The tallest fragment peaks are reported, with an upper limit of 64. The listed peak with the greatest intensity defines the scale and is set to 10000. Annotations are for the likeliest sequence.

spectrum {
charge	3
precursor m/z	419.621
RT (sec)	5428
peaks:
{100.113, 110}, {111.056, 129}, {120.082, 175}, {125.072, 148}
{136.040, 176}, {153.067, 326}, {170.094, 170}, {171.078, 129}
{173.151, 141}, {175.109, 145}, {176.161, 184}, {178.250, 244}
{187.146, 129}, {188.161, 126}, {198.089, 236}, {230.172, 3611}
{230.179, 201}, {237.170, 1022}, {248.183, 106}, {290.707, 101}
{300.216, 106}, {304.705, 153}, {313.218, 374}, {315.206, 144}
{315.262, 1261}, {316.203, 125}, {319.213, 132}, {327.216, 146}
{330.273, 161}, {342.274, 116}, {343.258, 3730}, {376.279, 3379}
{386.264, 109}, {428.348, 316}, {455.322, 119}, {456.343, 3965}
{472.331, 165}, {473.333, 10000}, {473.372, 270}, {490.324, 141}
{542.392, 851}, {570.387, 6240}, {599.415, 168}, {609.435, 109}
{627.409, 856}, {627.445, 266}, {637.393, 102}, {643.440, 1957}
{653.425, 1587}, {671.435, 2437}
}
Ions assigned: 230.172 -> whole tag, 237.170 -> y2++, 315.262 -> a1, 343.258 -> b1, 376.279 -> y1, 428.348 -> a2, 455.322 -> y2-H2O, 456.343 -> b2, 473.333 -> y2, 542.392 -> a3, 570.387 -> b3, 643.440 -> a4, 653.425 -> b4-H2O, 671.435 -> b4
First choice: [+229.1629]-LLNTLPK[+229.1629] (secure)
Modified residues: a TMT 6/10/11-plex tag on the N-terminus and a TMT 6/10/11-plex tag on K7
Elemental formula: C53[13C]8H107N11[15N]2O14
Matched intensity: 86%
Bond coverage: 6 of 6
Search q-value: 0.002
Order not shown by the fragments: none

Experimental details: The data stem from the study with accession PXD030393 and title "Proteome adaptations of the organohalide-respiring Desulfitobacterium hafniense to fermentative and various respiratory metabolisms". Sample organism: Desulfitobacterium hafniense DCB-2. Experimental condition: strain: DCB-2; material: cells; extract: OFF-Gel peptide fraction; fraction: 12. Protein cleavage by trypsin. Peptides were fragmented with HCD and the spectra were recorded on Orbitrap Fusion Lumos.